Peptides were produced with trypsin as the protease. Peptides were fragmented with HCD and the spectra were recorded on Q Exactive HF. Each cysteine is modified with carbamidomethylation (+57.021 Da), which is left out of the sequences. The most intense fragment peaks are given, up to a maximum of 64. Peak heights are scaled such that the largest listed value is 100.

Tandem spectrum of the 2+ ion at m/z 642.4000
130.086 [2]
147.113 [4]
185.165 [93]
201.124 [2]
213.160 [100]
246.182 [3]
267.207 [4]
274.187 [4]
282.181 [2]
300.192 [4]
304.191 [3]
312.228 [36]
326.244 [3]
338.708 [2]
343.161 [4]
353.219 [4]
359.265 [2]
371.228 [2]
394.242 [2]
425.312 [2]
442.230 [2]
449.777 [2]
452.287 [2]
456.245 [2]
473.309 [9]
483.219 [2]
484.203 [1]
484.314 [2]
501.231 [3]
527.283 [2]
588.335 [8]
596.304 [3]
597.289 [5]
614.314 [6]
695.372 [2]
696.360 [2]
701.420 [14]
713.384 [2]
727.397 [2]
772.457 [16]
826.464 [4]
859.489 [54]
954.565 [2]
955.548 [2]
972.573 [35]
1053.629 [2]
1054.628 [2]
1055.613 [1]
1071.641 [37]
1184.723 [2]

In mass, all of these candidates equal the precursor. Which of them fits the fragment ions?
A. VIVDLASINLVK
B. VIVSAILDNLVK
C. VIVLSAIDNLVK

Candidate C: VIVLSAIDNLVK.

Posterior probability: 0.99
Fragment matches: 213.16: b(2) | 185.17: a(2) | 859.49: y(8) | 1071.64: y(10) | 312.23: b(3) | 972.57: y(9) | 772.46: y(7) | 701.42: y(6) | 473.31: y(4) | 588.34: y(5) | 343.16: int(IDN) | 147.11: y(1) | 300.19: int(VLS) | 246.18: y(2) | 326.24: int(IVL) | 359.27: y(3) | 130.09: y(1)-NH3 | 282.18: int(VLS-H2O) | 425.31: b(4) | 371.23: int(VLSA) | 1184.72: y(11) | 201.12: int(LS) | 954.57: y(9)-H2O | 442.23: int(DNLV) | 456.25: int(IDNL) | 1054.63: y(10)-H2O+i | 955.55: y(9)-NH3 | 1053.63: y(10)-H2O